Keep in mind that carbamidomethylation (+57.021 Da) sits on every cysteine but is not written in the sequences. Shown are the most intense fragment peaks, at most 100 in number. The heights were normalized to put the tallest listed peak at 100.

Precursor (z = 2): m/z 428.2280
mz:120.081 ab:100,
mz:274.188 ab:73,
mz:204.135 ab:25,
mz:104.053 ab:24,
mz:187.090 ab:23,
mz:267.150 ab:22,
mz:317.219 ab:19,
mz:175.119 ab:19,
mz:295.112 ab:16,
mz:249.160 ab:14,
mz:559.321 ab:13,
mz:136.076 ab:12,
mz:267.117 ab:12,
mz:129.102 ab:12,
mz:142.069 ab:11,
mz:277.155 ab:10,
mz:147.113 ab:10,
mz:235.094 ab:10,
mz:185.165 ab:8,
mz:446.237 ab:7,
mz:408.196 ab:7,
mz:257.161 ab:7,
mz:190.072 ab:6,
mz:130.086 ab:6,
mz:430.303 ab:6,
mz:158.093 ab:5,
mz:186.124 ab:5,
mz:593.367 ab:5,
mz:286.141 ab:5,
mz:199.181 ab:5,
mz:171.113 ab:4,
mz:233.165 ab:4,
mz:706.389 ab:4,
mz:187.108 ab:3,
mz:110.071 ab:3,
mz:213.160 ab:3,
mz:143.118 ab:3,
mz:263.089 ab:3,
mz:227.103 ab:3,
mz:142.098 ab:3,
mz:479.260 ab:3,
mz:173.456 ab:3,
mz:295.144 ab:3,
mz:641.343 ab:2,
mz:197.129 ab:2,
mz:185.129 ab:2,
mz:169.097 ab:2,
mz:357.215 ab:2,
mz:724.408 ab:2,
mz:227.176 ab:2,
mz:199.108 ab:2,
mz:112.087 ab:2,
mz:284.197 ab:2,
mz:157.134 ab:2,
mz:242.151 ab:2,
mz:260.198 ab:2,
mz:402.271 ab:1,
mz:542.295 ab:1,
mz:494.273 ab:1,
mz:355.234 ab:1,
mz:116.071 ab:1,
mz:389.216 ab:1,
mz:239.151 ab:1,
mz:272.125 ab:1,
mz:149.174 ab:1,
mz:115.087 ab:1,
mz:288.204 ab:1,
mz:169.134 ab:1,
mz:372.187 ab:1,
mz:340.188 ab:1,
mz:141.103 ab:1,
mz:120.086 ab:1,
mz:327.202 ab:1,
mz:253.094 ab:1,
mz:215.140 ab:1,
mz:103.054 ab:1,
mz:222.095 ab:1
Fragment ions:
- 147.113: y1
- 204.135: y2
- 317.219: y3
- 430.303: y4
- 593.367: y5
- 724.408: y6
- 263.089: b2
- 129.102: y1-18
- 130.086: y1-17
- 186.124: y2-18
- 187.108: y2-17
- 235.094: a2
- 284.197: int LLG
- 408.196: int MYL
- 104.053: immonium M
- 136.076: immonium Y
Suggested sequence: MMYLLGK [secure]
PTMs: none; Chemical formula: C39H66N8O9S2; Precursor error: +2.4 ppm; Bonds covered: 6 of 6; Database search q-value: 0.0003; Protein match: asparaginase (ansB, D5RBI8); Taxon: Fusobacterium nucleatum; Precursor neutral mass: 854.441 Da; Stretches of unproven order: none
Likely co-fragmented peptide: FFIGDVR/2 at m/z 427.23, with y1 175.119, y2 274.188, b2 295.144, y3 389.216, y4 446.237, y5 559.321, y6 706.389

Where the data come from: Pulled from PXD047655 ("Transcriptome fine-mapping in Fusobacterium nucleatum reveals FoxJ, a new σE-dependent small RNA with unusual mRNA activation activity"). The material is from Fusobacterium nucleatum subsp. nucleatum ATCC 23726. Recorded for this sample: strain: ATCC 23726; material: cells; genome: NZ_CP028109.1. Proteins were cut into peptides with trypsin. The peptide ions were fragmented by HCD; the mass spectrometer was Orbitrap Fusion.